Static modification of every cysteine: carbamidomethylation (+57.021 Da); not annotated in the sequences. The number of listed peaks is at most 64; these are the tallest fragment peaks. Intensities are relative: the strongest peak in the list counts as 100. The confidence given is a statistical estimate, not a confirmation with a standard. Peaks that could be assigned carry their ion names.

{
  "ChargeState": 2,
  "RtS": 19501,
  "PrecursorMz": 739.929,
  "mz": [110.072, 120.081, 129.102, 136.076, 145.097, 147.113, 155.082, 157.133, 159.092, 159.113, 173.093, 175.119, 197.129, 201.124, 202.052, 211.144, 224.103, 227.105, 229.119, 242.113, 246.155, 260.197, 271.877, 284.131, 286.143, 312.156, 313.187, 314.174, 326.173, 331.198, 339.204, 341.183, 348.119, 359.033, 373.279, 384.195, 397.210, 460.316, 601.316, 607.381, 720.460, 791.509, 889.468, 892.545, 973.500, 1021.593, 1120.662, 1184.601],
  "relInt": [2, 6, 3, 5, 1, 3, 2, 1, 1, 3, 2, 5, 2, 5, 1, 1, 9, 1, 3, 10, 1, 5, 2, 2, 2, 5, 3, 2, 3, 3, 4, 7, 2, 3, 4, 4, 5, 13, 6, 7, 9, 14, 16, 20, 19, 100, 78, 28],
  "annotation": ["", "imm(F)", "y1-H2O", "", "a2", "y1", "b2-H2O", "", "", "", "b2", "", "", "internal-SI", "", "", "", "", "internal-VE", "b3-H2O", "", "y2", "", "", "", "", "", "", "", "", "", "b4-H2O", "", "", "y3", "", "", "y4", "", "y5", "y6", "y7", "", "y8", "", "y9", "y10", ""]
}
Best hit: ATSVVETALFSILK (secure)
Mods: none; Cleavages seen: 11 of 13; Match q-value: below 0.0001; Protein: Uncharacterized protein (TGVEG_325100, V4YK78); Location: 218-231; Species: Toxoplasma gondii; Measured neutral mass: 1477.843 Da

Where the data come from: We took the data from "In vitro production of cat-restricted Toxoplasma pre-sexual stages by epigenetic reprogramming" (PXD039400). Species in the dataset: Homo sapiens and Toxoplasma gondii RH. Protein digestion was performed with trypsin. Mass spectrometer used: Q Exactive HF.